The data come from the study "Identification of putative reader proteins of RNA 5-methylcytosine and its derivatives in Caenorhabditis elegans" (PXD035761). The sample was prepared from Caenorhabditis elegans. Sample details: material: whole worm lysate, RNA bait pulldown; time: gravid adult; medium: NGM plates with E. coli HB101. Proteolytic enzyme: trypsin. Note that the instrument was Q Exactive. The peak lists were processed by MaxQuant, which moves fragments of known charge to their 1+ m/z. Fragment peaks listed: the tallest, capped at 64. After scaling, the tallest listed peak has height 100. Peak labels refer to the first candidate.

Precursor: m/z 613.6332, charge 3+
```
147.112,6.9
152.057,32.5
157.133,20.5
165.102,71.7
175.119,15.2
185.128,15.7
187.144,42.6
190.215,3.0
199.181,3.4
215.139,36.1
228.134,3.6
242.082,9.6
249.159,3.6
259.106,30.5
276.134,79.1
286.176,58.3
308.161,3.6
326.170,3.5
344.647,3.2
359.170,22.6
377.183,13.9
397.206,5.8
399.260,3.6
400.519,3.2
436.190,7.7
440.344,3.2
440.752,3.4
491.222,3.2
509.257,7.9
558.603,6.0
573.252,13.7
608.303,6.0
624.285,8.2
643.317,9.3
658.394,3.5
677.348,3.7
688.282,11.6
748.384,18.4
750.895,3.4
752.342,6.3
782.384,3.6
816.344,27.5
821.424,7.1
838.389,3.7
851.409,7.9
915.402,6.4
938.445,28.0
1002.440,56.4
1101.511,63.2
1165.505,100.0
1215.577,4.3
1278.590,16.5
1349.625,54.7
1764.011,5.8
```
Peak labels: 175.119 is y1, 573.252 is y4, 688.282 is y5, 344.647 is y5++, 816.344 is y6, 915.402 is y7, 1002.440 is y8, 1165.505 is y9, 1278.590 is y10, 1349.625 is y11, 782.384 is y13++, 276.134 is b2, 377.183 is b3, 509.257 is y4-CH4SO, 624.285 is y5-CH4SO, 752.342 is y6-CH4SO, 851.409 is y7-CH4SO, 938.445 is y8-CH4SO, 1101.511 is y9-CH4SO, 259.106 is b2-NH3, 359.170 is b3-H2O, 157.133 is int IA-CO, 185.128 is int IA, 187.144 is int TI-CO, 215.139 is int TI, 228.134 is int VQ, 286.176 is int TIA, 399.260 is int TIAI
Hits: {"FQTIAIYSVQDHNM(+15.99)R": "99%"}
Mods: oxidation on M14
Calculated monoisotopic mass: 1837.8781 Da
Precursor mass error: -0.2 ppm
Matched intensity: 76%
Cleavages seen: 11 of 14
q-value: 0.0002
Measured neutral mass: 1837.878 Da
Residues the ladder does not order: F1-Q2, H12-M14